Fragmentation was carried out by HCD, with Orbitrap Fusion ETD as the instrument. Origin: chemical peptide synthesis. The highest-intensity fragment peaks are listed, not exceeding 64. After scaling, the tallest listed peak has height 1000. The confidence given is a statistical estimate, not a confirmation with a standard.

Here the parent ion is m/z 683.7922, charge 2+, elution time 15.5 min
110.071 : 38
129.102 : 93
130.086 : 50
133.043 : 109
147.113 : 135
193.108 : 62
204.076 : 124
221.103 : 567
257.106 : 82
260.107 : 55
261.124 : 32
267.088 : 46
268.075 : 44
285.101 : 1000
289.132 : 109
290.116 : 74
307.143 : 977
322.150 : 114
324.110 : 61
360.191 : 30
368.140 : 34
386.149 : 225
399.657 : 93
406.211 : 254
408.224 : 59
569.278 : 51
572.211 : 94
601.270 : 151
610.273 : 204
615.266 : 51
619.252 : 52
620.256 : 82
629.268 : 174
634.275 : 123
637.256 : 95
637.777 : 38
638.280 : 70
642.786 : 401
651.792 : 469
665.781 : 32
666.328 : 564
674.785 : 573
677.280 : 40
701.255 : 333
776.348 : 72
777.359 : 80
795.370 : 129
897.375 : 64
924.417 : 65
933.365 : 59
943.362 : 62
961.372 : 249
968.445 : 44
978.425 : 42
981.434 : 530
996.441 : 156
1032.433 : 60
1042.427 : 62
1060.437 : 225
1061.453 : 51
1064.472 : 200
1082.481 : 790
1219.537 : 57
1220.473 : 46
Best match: M[+15.9949]HTGEEPYVC[+57.0215]K (prob. 0.99)
PTMs: oxidation on M1 and carbamidomethylation on C10
Molecular formula: C57H87N15O20S2
Monoisotopic mass: 1365.5693 Da
Precursor error: +0.4 ppm
Intensity explained: 86%
Cleavages seen: 10 of 10
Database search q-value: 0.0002
Order not fixed by the main ion series: none
Identified fragments: b2 (285.10), y2 (307.14), y9 (1082.48), precursor-H2O(2+) (674.79), b2-CH4SO (221.10), y5 (666.33), y8 (981.43), precursor-CH4SO(2+) (651.79), b6 (701.26), y3 (406.21), b8 (961.37), b3 (386.15), b9 (1060.44), y10(2+) (610.27), y9-H2O (1064.47), b9-CH4SO (996.44), y10-H2O(2+) (601.27), y1 (147.11), y6 (795.37), b3-CH4SO (322.15), y2-H2O (289.13), imm(C(cam)) (133.04), b6-CH4SO (637.26), b5 (572.21), b7(2+) (399.66), y1-H2O (129.10), a2 (257.11), y6-H2O (777.36), y2-NH3 (290.12), y7 (924.42), b8-CH4SO (897.38), b9-H2O (1042.43), b8-H2O (943.36), a9 (1032.43), a8 (933.37), y10 (1219.54), internal-VC[+57.0215] (260.11), y4 (569.28), b9 iso1 (1061.45), y1-NH3 (130.09), b10 (1220.47), b2-H2O (267.09), imm(H) (110.07), b3-H2O (368.14), internal-PY (261.12), internal-PYV (360.19)